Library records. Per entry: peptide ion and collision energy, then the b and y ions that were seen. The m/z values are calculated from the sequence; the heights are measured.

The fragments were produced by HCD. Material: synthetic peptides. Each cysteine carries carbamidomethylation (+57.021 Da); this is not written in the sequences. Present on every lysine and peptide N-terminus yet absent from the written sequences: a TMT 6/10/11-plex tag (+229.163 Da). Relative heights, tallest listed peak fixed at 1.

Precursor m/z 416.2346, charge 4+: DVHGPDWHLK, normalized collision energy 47
mz=291.166, rel=0.100, label=b3++
mz=313.713, rel=0.050, label=y3++
mz=319.677, rel=0.050, label=b4++
mz=345.197, rel=1.000, label=b1+
mz=376.276, rel=0.300, label=y1+
mz=425.716, rel=0.020, label=b6++
mz=444.266, rel=0.270, label=b2+
mz=489.360, rel=0.170, label=y2+
mz=581.324, rel=0.030, label=b3+
mz=626.419, rel=0.020, label=y3+
mz=638.346, rel=0.020, label=b4+

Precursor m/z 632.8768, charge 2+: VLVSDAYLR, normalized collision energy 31
mz=175.119, rel=0.440, label=y1+
mz=288.203, rel=0.030, label=y2+
mz=329.239, rel=0.460, label=b1+
mz=442.323, rel=0.230, label=b2+
mz=451.266, rel=0.020, label=y3+
mz=522.303, rel=1.000, label=y4+
mz=541.391, rel=0.180, label=b3+
mz=628.423, rel=0.020, label=b4+
mz=637.330, rel=0.030, label=y5+
mz=724.362, rel=0.090, label=y6+
mz=743.450, rel=0.710, label=b5+
mz=814.487, rel=0.250, label=b6+
mz=823.431, rel=0.120, label=y7+
mz=936.515, rel=0.270, label=y8+
mz=977.551, rel=0.210, label=b7+
mz=1090.635, rel=0.090, label=b8+

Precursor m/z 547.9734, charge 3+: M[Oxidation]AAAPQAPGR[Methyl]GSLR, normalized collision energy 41
mz=175.119, rel=1.000, label=y1+
mz=288.203, rel=0.040, label=y2+
mz=301.690, rel=0.010, label=y5++
mz=330.201, rel=0.010, label=y6++
mz=375.235, rel=0.040, label=y3+
mz=377.206, rel=0.060, label=b1+
mz=378.727, rel=0.230, label=y7++
mz=414.246, rel=0.150, label=y8++
mz=432.257, rel=0.230, label=y4+
mz=448.243, rel=0.100, label=b2+
mz=478.275, rel=0.010, label=y9++
mz=519.280, rel=0.200, label=b3+
mz=526.802, rel=0.510, label=y10++
mz=562.320, rel=0.270, label=y11++
mz=590.317, rel=0.500, label=b4+
mz=597.839, rel=0.370, label=y12++
mz=633.357, rel=0.910, label=y13++
mz=756.448, rel=0.100, label=y7+
mz=815.428, rel=0.040, label=b6+
mz=827.485, rel=0.030, label=y8+
mz=955.543, rel=0.020, label=y9+
mz=1052.596, rel=0.090, label=y10+
mz=1123.633, rel=0.020, label=y11+
mz=1267.678, rel=0.010, label=b11+

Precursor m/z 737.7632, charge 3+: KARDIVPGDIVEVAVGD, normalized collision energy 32
mz=134.045, rel=0.043, label=y1+
mz=191.066, rel=0.116, label=y2+
mz=290.135, rel=0.116, label=y3+
mz=361.172, rel=0.029, label=y4+
mz=465.300, rel=0.058, label=b4++
mz=521.842, rel=0.014, label=b5++
mz=571.377, rel=0.159, label=b6++
mz=705.927, rel=0.652, label=b9++
mz=762.469, rel=0.710, label=b10++
mz=812.003, rel=0.348, label=b11++
mz=876.525, rel=1.000, label=b12++
mz=926.059, rel=0.188, label=b13++
mz=961.577, rel=0.232, label=b14++
mz=1141.746, rel=0.029, label=b6+

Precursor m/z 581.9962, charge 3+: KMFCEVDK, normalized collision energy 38
mz=294.218, rel=0.290, label=b1++
mz=359.738, rel=0.310, label=b2++
mz=376.276, rel=1.000, label=y1+
mz=433.272, rel=0.270, label=b3++
mz=491.303, rel=0.470, label=y2+
mz=513.287, rel=0.300, label=b4++
mz=577.809, rel=0.710, label=b5++
mz=587.428, rel=0.140, label=b1+
mz=590.371, rel=0.350, label=y3+
mz=627.343, rel=0.190, label=b6++
mz=684.856, rel=0.490, label=b7++
mz=718.469, rel=0.040, label=b2+
mz=719.414, rel=0.190, label=y4+
mz=865.537, rel=0.050, label=b3+
mz=879.444, rel=0.210, label=y5+
mz=1025.568, rel=0.030, label=b4+
mz=1026.513, rel=0.090, label=y6+
mz=1154.610, rel=0.060, label=b5+
mz=1157.553, rel=0.070, label=y7+
mz=1253.679, rel=0.020, label=b6+
mz=1368.706, rel=0.020, label=b7+

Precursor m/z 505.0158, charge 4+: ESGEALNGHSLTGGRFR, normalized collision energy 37
mz=175.119, rel=0.230, label=y1+
mz=296.669, rel=0.020, label=y5++
mz=322.187, rel=0.050, label=y2+
mz=344.190, rel=0.040, label=y9+++
mz=347.193, rel=0.050, label=y6++
mz=359.213, rel=0.210, label=b1+
mz=403.735, rel=0.070, label=y7++
mz=446.245, rel=0.120, label=b2+
mz=447.251, rel=0.290, label=y8++
mz=503.266, rel=0.340, label=b3+
mz=515.781, rel=0.080, label=y9++
mz=544.291, rel=0.160, label=y10++
mz=592.331, rel=0.060, label=y5+
mz=601.313, rel=0.160, label=y11++
mz=632.309, rel=1.000, label=b4+
mz=657.855, rel=0.030, label=y12++
mz=693.379, rel=0.090, label=y6+
mz=703.346, rel=0.490, label=b5+
mz=806.463, rel=0.050, label=y7+
mz=816.430, rel=0.070, label=b6+
mz=893.495, rel=0.080, label=y8+
mz=930.473, rel=0.030, label=b7+
mz=987.494, rel=0.020, label=b8+

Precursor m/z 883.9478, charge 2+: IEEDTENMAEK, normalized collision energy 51
mz=343.254, rel=1.000, label=b1+
mz=376.276, rel=0.440, label=y1+
mz=472.297, rel=0.780, label=b2+
mz=505.318, rel=0.130, label=y2+
mz=576.355, rel=0.080, label=y3+
mz=601.339, rel=0.300, label=b3+
mz=716.366, rel=0.900, label=b4+
mz=817.414, rel=0.120, label=b5+
mz=946.457, rel=0.120, label=b6+
mz=1060.500, rel=0.070, label=b7+

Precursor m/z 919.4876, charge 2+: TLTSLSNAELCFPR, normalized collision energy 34
mz=175.119, rel=0.180, label=y1+
mz=272.172, rel=0.290, label=y2+
mz=331.218, rel=1.000, label=b1+
mz=419.240, rel=0.160, label=y3+
mz=444.302, rel=0.590, label=b2+
mz=545.350, rel=0.450, label=b3+
mz=579.271, rel=0.110, label=y4+
mz=632.382, rel=0.370, label=b4+
mz=692.355, rel=0.470, label=y5+
mz=745.466, rel=0.320, label=b5+
mz=821.397, rel=0.080, label=y6+
mz=832.498, rel=0.200, label=b6+
mz=892.435, rel=0.130, label=y7+
mz=946.541, rel=0.130, label=b7+
mz=1006.477, rel=0.120, label=y8+
mz=1017.578, rel=0.120, label=b8+
mz=1093.510, rel=0.320, label=y9+
mz=1146.620, rel=0.260, label=b9+
mz=1206.594, rel=0.120, label=y10+
mz=1259.704, rel=0.090, label=b10+
mz=1293.626, rel=0.220, label=y11+
mz=1394.673, rel=0.270, label=y12+
mz=1507.757, rel=0.150, label=y13+
mz=1566.803, rel=0.020, label=b12+

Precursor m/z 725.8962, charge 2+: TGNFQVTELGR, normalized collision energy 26
mz=175.119, rel=0.450, label=y1+
mz=232.140, rel=0.170, label=y2+
mz=331.218, rel=0.430, label=b1+
mz=345.224, rel=0.910, label=y3+
mz=388.239, rel=0.120, label=b2+
mz=502.282, rel=0.320, label=b3+
mz=575.315, rel=0.160, label=y5+
mz=649.351, rel=0.250, label=b4+
mz=674.383, rel=0.130, label=y6+
mz=777.409, rel=0.660, label=b5+
mz=802.442, rel=0.170, label=y7+
mz=876.478, rel=0.490, label=b6+
mz=949.510, rel=0.270, label=y8+
mz=977.525, rel=0.230, label=b7+
mz=1063.553, rel=0.160, label=y9+
mz=1106.568, rel=1.000, label=b8+
mz=1120.575, rel=0.720, label=y10+
mz=1219.652, rel=0.220, label=b9+
mz=1276.673, rel=0.500, label=b10+

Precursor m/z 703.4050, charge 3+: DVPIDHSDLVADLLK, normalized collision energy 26
mz=345.197, rel=0.010, label=b1+
mz=376.276, rel=0.320, label=y1+
mz=444.266, rel=0.020, label=b2+
mz=453.748, rel=0.110, label=b6++
mz=489.360, rel=0.360, label=y2+
mz=497.264, rel=0.140, label=b7++
mz=554.777, rel=0.470, label=b8++
mz=602.444, rel=0.190, label=y3+
mz=611.319, rel=0.880, label=b9++
mz=654.402, rel=0.030, label=b4+
mz=660.854, rel=1.000, label=b10++
mz=670.393, rel=0.070, label=y10++
mz=696.372, rel=0.620, label=b11++
mz=717.471, rel=0.360, label=y4+
mz=727.906, rel=0.020, label=y11++
mz=753.885, rel=0.750, label=b12++
mz=769.429, rel=0.090, label=b5+
mz=788.508, rel=0.600, label=y5+
mz=810.428, rel=0.540, label=b13++
mz=832.975, rel=0.010, label=y13++
mz=866.970, rel=0.260, label=b14++
mz=882.509, rel=0.010, label=y14++
mz=887.576, rel=0.200, label=y6+
mz=906.488, rel=0.020, label=b6+
mz=1000.660, rel=0.060, label=y7+
mz=1115.687, rel=0.050, label=y8+
mz=1202.719, rel=0.040, label=y9+

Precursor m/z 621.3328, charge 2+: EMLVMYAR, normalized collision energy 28
mz=175.119, rel=1.000, label=y1+
mz=246.156, rel=0.100, label=y2+
mz=359.213, rel=0.360, label=b1+
mz=409.219, rel=0.060, label=y3+
mz=490.253, rel=0.260, label=b2+
mz=540.260, rel=0.090, label=y4+
mz=603.337, rel=0.430, label=b3+
mz=639.328, rel=0.170, label=y5+
mz=702.406, rel=0.730, label=b4+
mz=752.412, rel=0.130, label=y6+
mz=833.446, rel=0.810, label=b5+
mz=883.453, rel=0.380, label=y7+
mz=996.510, rel=0.310, label=b6+
mz=1067.547, rel=0.330, label=b7+

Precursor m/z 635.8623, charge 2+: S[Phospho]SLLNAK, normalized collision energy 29
mz=376.276, rel=0.740, label=y1+
mz=397.169, rel=1.000, label=b1+
mz=447.313, rel=0.500, label=y2+
mz=484.201, rel=0.130, label=b2+
mz=561.356, rel=0.900, label=y3+
mz=597.285, rel=0.430, label=b3+
mz=674.440, rel=0.640, label=y4+
mz=710.369, rel=0.370, label=b4+
mz=787.524, rel=0.230, label=y5+
mz=824.412, rel=0.170, label=b5+
mz=874.556, rel=0.670, label=y6+

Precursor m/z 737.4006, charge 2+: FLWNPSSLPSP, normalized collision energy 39
mz=116.071, rel=0.360, label=y1+
mz=203.103, rel=0.330, label=y2+
mz=300.155, rel=0.470, label=y3+
mz=377.239, rel=0.240, label=b1+
mz=413.239, rel=0.030, label=y4+
mz=490.323, rel=0.510, label=b2+
mz=676.402, rel=0.420, label=b3+
mz=790.445, rel=1.000, label=b4+
mz=887.498, rel=0.070, label=b5+
mz=974.530, rel=0.120, label=b6+
mz=1061.562, rel=0.240, label=b7+
mz=1174.646, rel=0.060, label=b8+

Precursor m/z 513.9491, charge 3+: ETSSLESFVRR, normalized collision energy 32
mz=175.119, rel=0.600, label=y1+
mz=331.220, rel=0.070, label=y2+
mz=332.698, rel=0.600, label=y5++
mz=359.213, rel=0.080, label=b1+
mz=397.219, rel=0.090, label=y6++
mz=430.288, rel=0.080, label=y3+
mz=453.761, rel=0.030, label=y7++
mz=460.260, rel=0.080, label=b2+
mz=497.277, rel=0.030, label=y8++
mz=540.793, rel=0.050, label=y9++
mz=547.292, rel=0.190, label=b3+
mz=577.357, rel=0.070, label=y4+
mz=591.317, rel=0.250, label=y10++
mz=634.325, rel=1.000, label=b4+
mz=664.389, rel=0.210, label=y5+
mz=683.364, rel=0.570, label=b10++
mz=747.409, rel=0.530, label=b5+
mz=793.432, rel=0.110, label=y6+
mz=876.451, rel=0.460, label=b6+
mz=963.483, rel=0.120, label=b7+
mz=1209.620, rel=0.050, label=b9+